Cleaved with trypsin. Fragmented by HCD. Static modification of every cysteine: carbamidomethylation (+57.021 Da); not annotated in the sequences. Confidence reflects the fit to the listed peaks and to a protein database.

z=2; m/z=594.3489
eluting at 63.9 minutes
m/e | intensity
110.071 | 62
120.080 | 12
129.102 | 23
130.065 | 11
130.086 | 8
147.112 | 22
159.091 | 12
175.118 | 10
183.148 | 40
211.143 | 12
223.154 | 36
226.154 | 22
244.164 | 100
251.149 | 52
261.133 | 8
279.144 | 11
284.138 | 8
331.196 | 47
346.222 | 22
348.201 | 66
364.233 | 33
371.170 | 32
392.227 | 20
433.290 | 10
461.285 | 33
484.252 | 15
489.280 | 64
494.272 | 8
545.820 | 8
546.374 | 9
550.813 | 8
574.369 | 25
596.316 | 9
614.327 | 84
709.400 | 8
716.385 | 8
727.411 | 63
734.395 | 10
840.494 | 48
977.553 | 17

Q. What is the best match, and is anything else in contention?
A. PLHILPWSPK [near certain]

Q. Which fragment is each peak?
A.
- 110.071: imm H
- 129.102: y1-18
- 130.086: y1-17
- 147.112: y1
- 159.091: imm W
- 183.148: a2
- 211.143: b2
- 223.154: int(LH-28)
- 226.154: y2-18
- 244.164: y2
- 251.149: int(LH)
- 284.138: int(PW)
- 331.196: y3
- 348.201: b3
- 364.233: int(LHI)
- 371.170: int(PWS)
- 433.290: a4
- 461.285: b4
- 484.252: int(LPWS)
- 489.280: y8^2+
- 545.820: y9^2+
- 546.374: a5
- 574.369: b5
- 596.316: y5-18
- 614.327: y5
- 709.400: y6-18
- 727.411: y6
- 840.494: y7
- 977.553: y8

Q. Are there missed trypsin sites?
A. None.

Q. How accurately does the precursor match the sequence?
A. Expected m/z 594.3504; deviation -2.5 ppm.

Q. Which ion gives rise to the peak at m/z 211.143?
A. Ion b2 is the peak at m/z 211.143: the first 2 residues (PL), charge 1+.